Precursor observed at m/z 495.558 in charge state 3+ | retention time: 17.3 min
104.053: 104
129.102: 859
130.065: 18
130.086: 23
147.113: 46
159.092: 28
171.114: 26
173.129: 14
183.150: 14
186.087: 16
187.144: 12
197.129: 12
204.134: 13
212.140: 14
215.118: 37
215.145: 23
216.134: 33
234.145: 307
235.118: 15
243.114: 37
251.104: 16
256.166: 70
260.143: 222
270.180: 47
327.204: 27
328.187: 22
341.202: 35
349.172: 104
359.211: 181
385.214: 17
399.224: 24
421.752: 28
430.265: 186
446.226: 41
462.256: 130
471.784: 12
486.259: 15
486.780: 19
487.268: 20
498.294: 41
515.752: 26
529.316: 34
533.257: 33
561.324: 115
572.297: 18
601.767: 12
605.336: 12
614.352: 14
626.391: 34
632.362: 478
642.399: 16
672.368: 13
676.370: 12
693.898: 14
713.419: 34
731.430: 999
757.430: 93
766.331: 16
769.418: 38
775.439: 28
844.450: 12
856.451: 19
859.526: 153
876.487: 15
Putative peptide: ANPHSMGAWSPDSK
Reliability: probable, 90%
Mods: none | Calculated mass: 1483.6514 Da | Bonds covered: 8 of 13 | Taxon: Cellulophaga lytica | Measured neutral mass: 1483.652 Da | Residues the ladder does not order: A1-N2, H4-A8
Ion assignments:
104.053: 104 <Imm-M>
129.102: 859 <y1-H2O>
130.065: 18 <unassigned>
130.086: 23 <y1-NH3>
147.113: 46 <y1>
159.092: 28 <Imm-W>
171.114: 26 <unassigned>
173.129: 14 <unassigned>
183.150: 14 <unassigned>
186.087: 16 <b2>
187.144: 12 <unassigned>
197.129: 12 <unassigned>
204.134: 13 <unassigned>
212.140: 14 <unassigned>
215.118: 37 <unassigned>
215.145: 23 <unassigned>
216.134: 33 <y2-H2O>
234.145: 307 <y2>
235.118: 15 <unassigned>
243.114: 37 <unassigned>
251.104: 16 <unassigned>
256.166: 70 <unassigned>
260.143: 222 <unassigned>
270.180: 47 <unassigned>
327.204: 27 <unassigned>
328.187: 22 <unassigned>
341.202: 35 <unassigned>
349.172: 104 <y3>
359.211: 181 <unassigned>
385.214: 17 <unassigned>
399.224: 24 <unassigned>
421.752: 28 <unassigned>
430.265: 186 <unassigned>
446.226: 41 <y4>
462.256: 130 <unassigned>
471.784: 12 <unassigned>
486.259: 15 <unassigned>
486.780: 19 <unassigned>
487.268: 20 <unassigned>
498.294: 41 <unassigned>
515.752: 26 <unassigned>
529.316: 34 <unassigned>
533.257: 33 <y5>
561.324: 115 <unassigned>
572.297: 18 <unassigned>
601.767: 12 <y11^2>
605.336: 12 <unassigned>
614.352: 14 <unassigned>
626.391: 34 <unassigned>
632.362: 478 <unassigned>
642.399: 16 <unassigned>
672.368: 13 <unassigned>
676.370: 12 <unassigned>
693.898: 14 <unassigned>
713.419: 34 <unassigned>
731.430: 999 <unassigned>
757.430: 93 <unassigned>
766.331: 16 <b8>
769.418: 38 <unassigned>
775.439: 28 <unassigned>
844.450: 12 <unassigned>
856.451: 19 <unassigned>
859.526: 153 <unassigned>
876.487: 15 <unassigned>
Likely interfering peptide: MKVAVLDSK, charge 2, m/z 495.79; its peaks: b2 260.143, b3 359.211, y4 462.256, b5 529.316, y5 561.324, y6 632.362, b6 642.399, y7 731.430, b7 757.430, y8 859.526

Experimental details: The study's record names Cellulophaga lytica and Pseudosulfitobacter pseudonitzschiae. The enzyme used for digestion was trypsin. The fragmentation method was HCD, and the measurements were made on Orbitrap Exploris 480.